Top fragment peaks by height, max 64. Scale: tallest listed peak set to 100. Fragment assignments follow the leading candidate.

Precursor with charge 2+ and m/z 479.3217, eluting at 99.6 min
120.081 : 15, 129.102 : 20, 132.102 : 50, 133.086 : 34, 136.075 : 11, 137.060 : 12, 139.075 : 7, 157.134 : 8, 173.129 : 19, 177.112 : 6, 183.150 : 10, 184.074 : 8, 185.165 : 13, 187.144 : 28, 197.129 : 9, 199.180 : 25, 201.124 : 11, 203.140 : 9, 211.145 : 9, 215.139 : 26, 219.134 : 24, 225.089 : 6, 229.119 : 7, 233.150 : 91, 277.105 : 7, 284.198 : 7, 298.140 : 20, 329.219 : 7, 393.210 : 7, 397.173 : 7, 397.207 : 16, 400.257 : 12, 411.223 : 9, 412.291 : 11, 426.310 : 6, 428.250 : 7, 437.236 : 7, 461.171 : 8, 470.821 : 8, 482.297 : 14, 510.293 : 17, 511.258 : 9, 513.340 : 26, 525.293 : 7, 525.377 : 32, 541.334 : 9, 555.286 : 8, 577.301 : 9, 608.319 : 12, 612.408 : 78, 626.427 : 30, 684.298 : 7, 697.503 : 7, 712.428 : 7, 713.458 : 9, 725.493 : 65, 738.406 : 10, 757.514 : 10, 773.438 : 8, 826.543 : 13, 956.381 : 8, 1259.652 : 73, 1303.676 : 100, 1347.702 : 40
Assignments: 132.102 is y1; 173.129 is a2; 201.124 is b2; 215.139 is y2-18; 233.150 is y2; 284.198 is int. ALV; 329.219 is b3; 400.257 is b4; 412.291 is int. KALV; 426.310 is int. LKAL; 513.340 is b5; 612.408 is b6; 697.503 is a7; 725.493 is b7; 757.514 is y7; 826.543 is b8
Putative peptide: SLKALVITI
Reliability: 99%
Modified residues: none | Molecular formula: C45H84N10O12 | Share of listed intensity explained: 37% | Cleavages seen: 7 of 8 | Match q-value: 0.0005 | Protein: Vacuolar ATPase assembly protein VMA12 (VMA12, Q8N511) | Position in protein: 142-150 | Protein's organism: Homo sapiens | Precursor neutral mass: 956.629 Da

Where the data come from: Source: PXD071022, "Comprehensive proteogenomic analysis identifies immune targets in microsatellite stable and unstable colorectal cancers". Sample source (organism): Homo sapiens. The sample: material: primary tumor tissue (colon); clinical group: colorectal adenocarcinoma; extract: HLA class I peptides (W6/32 immunoprecipitation). Prep note: protease digestion skipped. Acquired on Orbitrap Ascend.